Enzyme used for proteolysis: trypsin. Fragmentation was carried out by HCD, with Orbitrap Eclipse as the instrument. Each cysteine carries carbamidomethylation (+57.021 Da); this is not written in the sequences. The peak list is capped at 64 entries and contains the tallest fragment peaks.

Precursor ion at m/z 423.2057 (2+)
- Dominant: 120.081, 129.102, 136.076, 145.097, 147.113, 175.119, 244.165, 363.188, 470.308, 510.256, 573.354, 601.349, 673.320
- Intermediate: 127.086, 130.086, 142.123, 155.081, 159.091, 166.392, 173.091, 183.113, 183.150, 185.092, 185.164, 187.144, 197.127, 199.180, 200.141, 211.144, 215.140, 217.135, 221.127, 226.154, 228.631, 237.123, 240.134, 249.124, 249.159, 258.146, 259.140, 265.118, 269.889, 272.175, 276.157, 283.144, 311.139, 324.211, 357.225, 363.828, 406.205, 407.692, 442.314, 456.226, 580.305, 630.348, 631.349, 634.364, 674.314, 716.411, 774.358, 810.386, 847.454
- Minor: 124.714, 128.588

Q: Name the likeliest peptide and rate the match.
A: ATYFSEK
Assignment confidence: 99%

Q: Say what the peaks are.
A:
147.113 → y1 +K
276.157 → y2 +E
363.188 → y3 +S
510.256 → y4 +F
673.320 → y5 +Y
173.091 → b2 +AT
129.102 → y1-18
130.086 → y1-17
258.146 → y2-18
155.081 → b2-18
145.097 → a2
120.081 → F immonium
136.076 → Y immonium

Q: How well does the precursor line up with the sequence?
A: The computed m/z is 423.2056; the error is therefore +0.2 ppm.

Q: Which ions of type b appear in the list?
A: b2.

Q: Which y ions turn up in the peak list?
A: y1, y2, y3, y4 and y5.